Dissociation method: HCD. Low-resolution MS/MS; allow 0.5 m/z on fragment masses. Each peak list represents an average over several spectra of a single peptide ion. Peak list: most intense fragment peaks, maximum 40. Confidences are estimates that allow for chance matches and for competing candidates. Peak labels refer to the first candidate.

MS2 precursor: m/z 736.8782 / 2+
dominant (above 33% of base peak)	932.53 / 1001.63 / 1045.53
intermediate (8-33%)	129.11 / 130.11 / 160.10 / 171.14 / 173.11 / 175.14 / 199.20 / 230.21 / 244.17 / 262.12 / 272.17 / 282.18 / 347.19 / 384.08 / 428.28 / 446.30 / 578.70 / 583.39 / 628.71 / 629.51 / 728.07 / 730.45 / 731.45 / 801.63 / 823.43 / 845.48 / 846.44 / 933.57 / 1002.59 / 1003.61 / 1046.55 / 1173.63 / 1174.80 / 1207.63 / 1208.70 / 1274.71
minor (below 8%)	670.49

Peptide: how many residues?
Number of residues: 13.

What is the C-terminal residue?
R = arginine.

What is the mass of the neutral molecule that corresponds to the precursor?
That works out to 1471.742 Da: (m/z − 1.00728) × 2.

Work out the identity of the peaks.
932.53 is y8; 1045.53 is y9; 730.45 is y6; 933.57 is y8 M+1; 1046.55 is y9 M+1; 171.14 is a2; 428.28 is b4; 446.30 is y4; 175.14 is y1; 347.19 is y3; 1173.63 is y10; 1274.71 is y11; 282.18 is b3-H2O; 845.48 is y7; 583.39 is y5; 731.45 is y6 M+1; 199.20 is b2; 272.17 is a3; 1174.80 is y10 M+1; 728.07 is parent-H2O²⁺

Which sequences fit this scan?
PTTQISDFHVATR (99%)

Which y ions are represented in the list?
y1, y3, y4, y5, y6, y7, y8, y9, y10 and y11.